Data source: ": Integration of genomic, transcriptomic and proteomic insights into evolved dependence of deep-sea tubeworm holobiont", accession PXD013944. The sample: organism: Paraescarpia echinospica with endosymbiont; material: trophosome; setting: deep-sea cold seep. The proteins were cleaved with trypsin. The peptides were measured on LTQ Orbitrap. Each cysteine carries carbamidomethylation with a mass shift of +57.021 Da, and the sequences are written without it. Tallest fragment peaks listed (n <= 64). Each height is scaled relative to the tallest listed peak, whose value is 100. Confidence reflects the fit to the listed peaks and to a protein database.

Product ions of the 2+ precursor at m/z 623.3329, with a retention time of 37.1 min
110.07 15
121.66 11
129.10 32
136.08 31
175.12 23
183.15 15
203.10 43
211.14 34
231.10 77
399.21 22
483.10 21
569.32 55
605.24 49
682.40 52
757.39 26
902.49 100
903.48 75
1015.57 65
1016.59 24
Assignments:
175.12: y1 +R
399.21: y3 +SH
569.32: y5 +GI
682.40: y6 +L
902.49: y8 +GY
1015.57: y9 +L
231.10: b2 +TE
203.10: a2
110.07: immonium H
136.08: immonium Y
Hits: {"TELGYLGISHR": 0.99}
Mods: none; Calculated mass: 1244.6513 Da; Precursor error: -0.1 ppm; Precursor neutral mass: 1244.651 Da